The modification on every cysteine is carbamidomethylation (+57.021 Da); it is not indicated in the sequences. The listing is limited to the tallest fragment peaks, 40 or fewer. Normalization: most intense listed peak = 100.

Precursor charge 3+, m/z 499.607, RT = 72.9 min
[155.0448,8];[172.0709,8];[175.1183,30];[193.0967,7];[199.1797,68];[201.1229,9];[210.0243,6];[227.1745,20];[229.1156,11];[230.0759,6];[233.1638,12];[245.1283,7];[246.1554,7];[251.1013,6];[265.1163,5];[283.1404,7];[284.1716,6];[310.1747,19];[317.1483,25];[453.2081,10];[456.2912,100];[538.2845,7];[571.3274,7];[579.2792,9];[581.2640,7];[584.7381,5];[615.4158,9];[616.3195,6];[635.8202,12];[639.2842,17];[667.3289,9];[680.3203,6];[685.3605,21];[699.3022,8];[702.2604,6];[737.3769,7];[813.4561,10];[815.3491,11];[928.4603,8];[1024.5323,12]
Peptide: LLIDNDKNDPLAR
Chance of being right: 99%
Not ruled out: none
Modifications: none
Formula: C64H109N19O22
Theoretical neutral mass: 1495.7995 Da
Share of listed intensity explained: 57%
Backbone bonds with an ion: 7 of 12
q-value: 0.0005
Neutral mass: 1495.799 Da
Order taken from the database: D4-D6, N8-D9, P10-L11
Explained peaks:
[155.0448,8] [none];[172.0709,8] [none];[175.1183,30] [y1];[193.0967,7] [none];[199.1797,68] [a2];[201.1229,9] [ID-28 internal];[210.0243,6] [none];[227.1745,20] [b2];[229.1156,11] [ID internal];[230.0759,6] [DN internal];[233.1638,12] [none];[245.1283,7] [none];[246.1554,7] [y2];[251.1013,6] [none];[265.1163,5] [none];[283.1404,7] [none];[284.1716,6] [none];[310.1747,19] [none];[317.1483,25] [none];[453.2081,10] [none];[456.2912,100] [y4];[538.2845,7] [none];[571.3274,7] [none];[579.2792,9] [y10^2+];[581.2640,7] [none];[584.7381,5] [none];[615.4158,9] [none];[616.3195,6] [none];[635.8202,12] [y11^2+];[639.2842,17] [none];[667.3289,9] [b6-17];[680.3203,6] [none];[685.3605,21] [y6];[699.3022,8] [none];[702.2604,6] [none];[737.3769,7] [none];[813.4561,10] [y7];[815.3491,11] [none];[928.4603,8] [none];[1024.5323,12] [none]

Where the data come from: Digestion was done with trypsin. The measurements used Q Exactive as the mass spectrometer and HCD for fragmentation.